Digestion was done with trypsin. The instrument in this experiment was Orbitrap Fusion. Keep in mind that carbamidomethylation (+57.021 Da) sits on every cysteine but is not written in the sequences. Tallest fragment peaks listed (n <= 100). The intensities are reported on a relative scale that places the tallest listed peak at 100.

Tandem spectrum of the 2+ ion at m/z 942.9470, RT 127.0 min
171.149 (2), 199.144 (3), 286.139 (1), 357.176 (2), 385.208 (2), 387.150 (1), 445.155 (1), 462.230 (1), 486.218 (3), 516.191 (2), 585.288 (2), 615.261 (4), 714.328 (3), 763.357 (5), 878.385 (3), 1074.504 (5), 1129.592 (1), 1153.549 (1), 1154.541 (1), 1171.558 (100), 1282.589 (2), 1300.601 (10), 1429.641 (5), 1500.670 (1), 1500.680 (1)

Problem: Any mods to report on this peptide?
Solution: No, there is none to report.

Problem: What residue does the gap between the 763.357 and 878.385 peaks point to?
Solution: The gap equals 115.028 and corresponds to aspartate (D), which has a residue mass of 115.027.

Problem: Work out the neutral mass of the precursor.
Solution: The m/z less the proton mass (1.00728), all multiplied by 2, is 1883.879 Da.

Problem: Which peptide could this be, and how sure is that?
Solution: VVADAEEPPVDTAESAER
Conf.: secure

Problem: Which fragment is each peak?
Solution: 462.230 = y4, 763.357 = y7, 878.385 = y8, 1074.504 = y10, 1171.558 = y11, 1300.601 = y12, 1429.641 = y13, 1500.680 = y14, 199.144 = b2, 385.208 = b4, 585.288 = b6, 714.328 = b7, 1153.549 = y11-H2O, 1154.541 = y11-NH3, 1282.589 = y12-H2O, 171.149 = a2, 286.139 = int. VAD, 357.176 = int. VADA, 387.150 = int. ADAE, 445.155 = int. DAEE